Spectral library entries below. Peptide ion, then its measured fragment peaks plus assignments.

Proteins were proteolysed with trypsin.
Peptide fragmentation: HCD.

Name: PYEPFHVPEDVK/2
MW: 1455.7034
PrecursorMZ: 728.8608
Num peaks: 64
110.072 254 imm H
120.081 92 imm F
129.103 324 y1-H2O+
130.087 209 y1-NH3+
136.076 203 imm Y
138.066 36
147.113 430 y1+
175.120 40
209.141 50 internal HV-CO
217.134 50
227.103 56 internal EP
228.171 50 y2-H2O+
233.129 999 a2+
237.135 97 internal HV
246.182 486 y2+
261.124 671 b2+
265.119 39 internal YE-CO
285.136 33 internal FH
293.115 80 internal YE
342.130 225 internal PED
361.210 100 y3+
362.169 43 a3+
382.188 274 internal PFH
384.201 30 internal FHV
390.167 370 b3+
412.201 169
441.199 174 internal VPED
453.262 70
465.224 35
481.257 292 internal PFHV
485.754 34 y8++
487.218 34 b4+
490.253 30 y4+
493.220 92
511.230 37 internal EPFH
534.281 109 y9++
564.294 64
569.297 47 y5-H2O+
578.255 45
582.303 38
587.305 997 y5+
589.797 69 y10-H2O++
592.289 98
606.277 79 b10++
610.299 91
634.289 34 b5+
674.294 31
686.374 208 y6+
743.354 95 a6+
771.348 249 b6+
773.363 83
822.380 126
823.428 158 y7+
842.423 89 a7+
870.417 236 b7+
921.447 60
933.412 55
951.423 36
970.500 63 y8+
1067.554 383 y9+
1178.583 44 y10-H2O+
1196.599 67 y10+
1211.540 104 b10+
1359.666 52 y11+
Match confidence: 0.99

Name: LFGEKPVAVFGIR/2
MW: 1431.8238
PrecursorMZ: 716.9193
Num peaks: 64
120.081 152 imm F
124.040 20
129.103 502
141.066 20
158.093 12 y1-NH3+
169.134 49 internal PV-CO
173.129 32
175.119 76 y1+
187.072 22 internal GE
197.129 24 internal PV
201.124 18
205.065 14
205.098 33 internal FG
233.165 195 a2+
240.135 102 internal EK-H2O
258.145 16 internal EK
261.161 111 b2+
268.166 26 internal PVA
270.109 22
297.157 29 internal GEK-H2O
315.167 23 internal GEK
318.182 106 b3+
334.144 52
345.225 20 y3+
367.235 20 internal PVAV
414.240 17
419.230 41 a4+
429.764 23 y8++
447.225 34 b4+
462.237 14 internal FGEK
475.268 18 y4-NH3+
492.294 35 y4+
493.812 45 y9++
497.595 32
497.928 19
523.746 14
535.937 15
571.329 12 internal PVAVFG
572.247 13
574.336 12 y5-NH3+
581.260 14
586.844 28 y11++
591.364 29 y5+
604.254 14
616.797 33
631.354 75
660.380 60 y12++
662.401 73 y6+
696.356 79
696.688 45
723.872 12
730.423 31
761.469 55 y7+
772.380 17
781.389 17
827.476 133
841.501 25 y8-NH3+
842.492 12
858.522 999 y8+
986.617 109 y9+
1013.578 18
1115.661 23 y10+
1172.682 159 y11+
1319.747 15 y12+
Match confidence: 0.99